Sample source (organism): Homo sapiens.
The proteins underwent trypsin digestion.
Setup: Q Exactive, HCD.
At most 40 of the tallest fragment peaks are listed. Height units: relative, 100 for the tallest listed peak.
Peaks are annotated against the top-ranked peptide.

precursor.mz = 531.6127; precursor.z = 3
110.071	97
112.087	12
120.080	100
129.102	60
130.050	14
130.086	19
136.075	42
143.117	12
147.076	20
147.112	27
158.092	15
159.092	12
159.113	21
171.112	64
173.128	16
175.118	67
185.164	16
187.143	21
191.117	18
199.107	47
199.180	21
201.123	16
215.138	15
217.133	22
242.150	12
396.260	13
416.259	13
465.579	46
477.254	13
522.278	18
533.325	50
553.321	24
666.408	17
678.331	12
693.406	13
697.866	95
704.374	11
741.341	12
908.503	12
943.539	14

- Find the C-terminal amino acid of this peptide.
  It is arginine (R).

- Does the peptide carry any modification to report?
  No modification to report.

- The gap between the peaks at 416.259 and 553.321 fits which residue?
  Gap 137.062: histidine (H), residue mass 137.059.

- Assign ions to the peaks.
  120.080 is immonium F; 110.071 is immonium H; 697.866 is y11(2+); 175.118 is y1; 171.112 is a2; 199.107 is b2; 465.579 is y11(3+); 553.321 is y4; 666.408 is y5; 158.092 is y1-NH3; 416.259 is y3; 112.087 is immonium R-NH3; 242.150 is internal QL; 908.503 is y7

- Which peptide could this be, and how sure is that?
  - PTPFNQNQLHQLR (almost certain)